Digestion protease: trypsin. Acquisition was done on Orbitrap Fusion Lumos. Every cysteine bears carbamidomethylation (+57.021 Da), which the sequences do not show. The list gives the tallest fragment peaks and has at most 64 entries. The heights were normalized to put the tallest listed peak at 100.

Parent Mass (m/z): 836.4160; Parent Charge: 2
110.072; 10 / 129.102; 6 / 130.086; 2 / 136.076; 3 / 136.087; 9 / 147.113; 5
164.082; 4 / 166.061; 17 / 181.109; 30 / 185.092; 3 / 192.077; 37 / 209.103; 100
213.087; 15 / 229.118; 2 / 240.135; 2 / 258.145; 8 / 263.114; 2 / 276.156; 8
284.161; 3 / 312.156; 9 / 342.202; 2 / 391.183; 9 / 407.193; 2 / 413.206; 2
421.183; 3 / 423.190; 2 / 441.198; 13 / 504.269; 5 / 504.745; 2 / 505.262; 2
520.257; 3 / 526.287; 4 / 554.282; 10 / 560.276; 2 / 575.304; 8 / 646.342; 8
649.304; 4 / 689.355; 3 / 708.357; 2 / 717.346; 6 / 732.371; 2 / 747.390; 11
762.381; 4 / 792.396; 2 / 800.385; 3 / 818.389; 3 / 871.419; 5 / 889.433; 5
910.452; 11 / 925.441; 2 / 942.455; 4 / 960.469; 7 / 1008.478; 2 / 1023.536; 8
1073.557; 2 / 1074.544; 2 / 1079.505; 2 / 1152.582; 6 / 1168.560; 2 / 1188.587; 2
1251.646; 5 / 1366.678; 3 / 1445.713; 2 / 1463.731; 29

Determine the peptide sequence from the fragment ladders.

Neutral mass 1670.817 Da (precursor m/z 836.4160, 2+).

The y-ion series, read from the C-terminus, with a start of 19.018 (water plus a proton):
y1 147.113: +128.095 = K
y2 276.156: +129.043 = E
y3 391.183: +115.027 = D
y4 504.269: +113.086 = L/I
y5 575.304: +71.035 = A
y6 646.342: +71.038 = A
y7 747.390: +101.048 = T
y8 910.452: +163.062 = Y
y9 1023.536: +113.084 = L/I
y10 1152.582: +129.046 = E
y11 1251.646: +99.064 = V
y12 1366.678: +115.032 = D
y13 1463.731: +97.053 = P
MH+ exceeds the last y ion by 208.09, corresponding to a gap that could be A + H

From a start of one proton (1.007), the b ions read from the N-terminal end:
b2 209.103: +208.096 = a gap that could be A + H
b4 421.183: +212.080 = a gap that could be D + P
b5 520.257: +99.074 = V
b7 762.381: +242.124 = a gap that could be E + L/I, or K + N
b8 925.441: +163.060 = Y
b ion 1168.560: +243.119 = a gap that could be D + K, or G + W, or R + S

From these steps alone: [gap 208.096]PDVELYTAALDEK. Read L as L or I.

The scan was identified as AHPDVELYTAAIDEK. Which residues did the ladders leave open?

AH accounts for the 208.096 gap (calc. 208.096).
Its calculated mass is 1670.815 Da, and the precursor gives 1670.817.

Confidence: 0.99
Identified fragments:
* 110.07 = Imm-H
* 129.10 = y1-H2O
* 130.09 = y1-NH3
* 136.08 = Imm-Y
* 147.11 = y1
* 181.11 = a2
* 185.09 = int. PD-CO
* 209.10 = b2
* 213.09 = int. PD
* 229.12 = int. VE
* 258.15 = y2-H2O
* 276.16 = y2
* 312.16 = int. PDV
* 342.20 = int. VEL
* 391.18 = y3
* 407.19 = int. YTAA
* 421.18 = b4
* 441.20 = int. PDVE
* 504.27 = y4
* 504.75 = b9-H2O++
* 520.26 = b5
* 554.28 = int. PDVEL
* 575.30 = y5
* 646.34 = y6
* 717.35 = int. PDVELY
* 732.37 = y13++
* 747.39 = y7
* 762.38 = b7
* 910.45 = y8
* 925.44 = b8
* 1008.48 = b9-H2O
* 1023.54 = y9
* 1152.58 = y10
* 1168.56 = b11
* 1251.65 = y11
* 1366.68 = y12
* 1445.71 = y13-H2O
* 1463.73 = y13